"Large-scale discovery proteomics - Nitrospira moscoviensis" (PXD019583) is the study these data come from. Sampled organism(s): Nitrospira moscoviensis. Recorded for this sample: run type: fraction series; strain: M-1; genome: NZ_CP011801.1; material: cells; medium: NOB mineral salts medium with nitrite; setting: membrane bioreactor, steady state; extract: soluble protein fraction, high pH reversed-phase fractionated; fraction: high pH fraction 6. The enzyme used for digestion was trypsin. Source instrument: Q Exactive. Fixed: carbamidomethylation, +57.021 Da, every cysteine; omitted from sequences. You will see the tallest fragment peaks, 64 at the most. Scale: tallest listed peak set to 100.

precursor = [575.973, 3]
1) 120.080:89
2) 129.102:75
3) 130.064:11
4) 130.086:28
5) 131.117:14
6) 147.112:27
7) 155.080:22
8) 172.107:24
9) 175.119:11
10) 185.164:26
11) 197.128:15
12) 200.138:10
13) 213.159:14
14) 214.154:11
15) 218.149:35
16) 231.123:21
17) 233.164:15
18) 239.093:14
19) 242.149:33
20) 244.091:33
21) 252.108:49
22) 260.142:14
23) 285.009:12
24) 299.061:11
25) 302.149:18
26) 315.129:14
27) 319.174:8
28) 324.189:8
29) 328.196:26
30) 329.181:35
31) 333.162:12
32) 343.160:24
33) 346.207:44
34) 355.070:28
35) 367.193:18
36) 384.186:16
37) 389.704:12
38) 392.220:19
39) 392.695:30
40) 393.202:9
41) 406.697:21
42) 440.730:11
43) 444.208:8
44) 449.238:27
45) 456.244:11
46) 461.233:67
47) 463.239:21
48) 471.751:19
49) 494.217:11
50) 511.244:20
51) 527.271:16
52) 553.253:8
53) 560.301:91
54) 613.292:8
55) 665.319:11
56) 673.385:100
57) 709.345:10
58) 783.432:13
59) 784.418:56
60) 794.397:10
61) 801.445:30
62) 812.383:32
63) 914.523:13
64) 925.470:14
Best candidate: MKHNPGFLQLVDQAK - 99%
Modified residues: none
Formula: C77H124N22O21S
Bond coverage: 11 of 14
From protein: Rhodanese-like protein (NITMOv2_1688, A0A0K2GAY3)
Neutral mass: 1724.897 Da
Order not shown by the fragments: M1-K2, H3-N4, P5-G6
Fragment assignments: 120.08 imm(F) | 129.10 y_1-18 | 130.09 y_1-17 | 147.11 y_1 | 155.08 int(PG) | 185.16 int(LV-28) | 200.14 y_2-18 | 213.16 int(LV) | 214.15 int(LQ-28) | 218.15 y_2 | 231.12 y_4(2+) | 242.15 int(LQ) | 244.09 int(DQ) | 252.11 int(HN) | 260.14 b_2 | 302.15 int(PGF) | 315.13 int(DQA) | 328.20 y_6-18(2+) | 329.18 y_3-17 | 333.16 b_6(2+) | 343.16 int(VDQ) | 346.21 y_3 | 392.22 y_7-18(2+) | 406.70 b_7(2+) | 444.21 y_4-17 | 456.24 int(QLVD) | 461.23 y_4 | 463.24 b_8(2+) | 494.22 b_4-17 | 511.24 b_4 | 527.27 b_9(2+) | 560.30 y_5 | 665.32 b_6 | 673.39 y_6 | 783.43 y_7-18 | 784.42 y_7-17 | 801.45 y_7 | 812.38 b_7 | 914.52 y_8 | 925.47 b_8